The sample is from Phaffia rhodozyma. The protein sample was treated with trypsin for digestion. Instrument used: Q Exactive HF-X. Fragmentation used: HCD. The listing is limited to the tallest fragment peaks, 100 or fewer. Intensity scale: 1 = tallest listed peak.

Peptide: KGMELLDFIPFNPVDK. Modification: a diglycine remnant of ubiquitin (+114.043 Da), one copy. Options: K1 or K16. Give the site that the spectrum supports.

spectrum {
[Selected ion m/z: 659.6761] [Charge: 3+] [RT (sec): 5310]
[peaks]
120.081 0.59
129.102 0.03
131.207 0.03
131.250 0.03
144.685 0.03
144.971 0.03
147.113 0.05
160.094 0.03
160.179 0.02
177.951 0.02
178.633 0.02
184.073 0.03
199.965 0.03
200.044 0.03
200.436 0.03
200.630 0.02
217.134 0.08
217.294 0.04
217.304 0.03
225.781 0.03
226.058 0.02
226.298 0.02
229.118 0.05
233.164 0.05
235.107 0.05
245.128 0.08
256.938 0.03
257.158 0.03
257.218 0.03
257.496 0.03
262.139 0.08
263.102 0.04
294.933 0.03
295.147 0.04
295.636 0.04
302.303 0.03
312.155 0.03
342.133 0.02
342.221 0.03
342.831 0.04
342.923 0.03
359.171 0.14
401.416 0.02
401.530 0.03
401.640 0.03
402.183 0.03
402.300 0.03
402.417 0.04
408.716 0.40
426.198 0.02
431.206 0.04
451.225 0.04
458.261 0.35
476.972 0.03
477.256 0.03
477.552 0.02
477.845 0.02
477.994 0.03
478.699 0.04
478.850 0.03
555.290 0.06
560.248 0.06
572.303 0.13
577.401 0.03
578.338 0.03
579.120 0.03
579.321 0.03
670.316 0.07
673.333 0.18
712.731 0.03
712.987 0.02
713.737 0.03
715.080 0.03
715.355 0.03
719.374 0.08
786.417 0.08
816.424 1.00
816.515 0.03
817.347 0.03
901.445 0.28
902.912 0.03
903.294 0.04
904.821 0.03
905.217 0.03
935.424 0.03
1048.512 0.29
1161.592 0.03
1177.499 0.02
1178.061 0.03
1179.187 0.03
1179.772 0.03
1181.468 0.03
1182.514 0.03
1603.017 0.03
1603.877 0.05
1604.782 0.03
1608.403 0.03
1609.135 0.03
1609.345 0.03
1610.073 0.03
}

K1 fits y7++ at 408.716, y4 at 458.261 and y7 at 816.424; the alternative, K16, fails to. The site turns out to be K1: K(gg)GMELLDFIPFNPVDK.

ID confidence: very strong
Fragment ions: y7 at 816.424 | immonium F at 120.081 | y7++ at 408.716 | y4 at 458.261 | b8 at 1048.512 | b7 at 901.445 | b5 at 673.333 | int. PFN at 359.171 | y5 at 572.303 | int. PF at 245.128 | y2 at 262.139 | b6 at 786.417 | int. PF-CO at 217.134 | y6 at 719.374 | int. PFNPVD at 670.316 | int. PFNPV at 555.290 | b4 at 560.248 | int. DF-CO at 235.107 | int. LD at 229.118 | y1 at 147.113 | int. DF at 263.102 | b7++ at 451.225 | b3 at 431.206 | y1-H2O at 129.102 | b9 at 1161.592 | int. PVD at 312.155 | int. NPVD at 426.198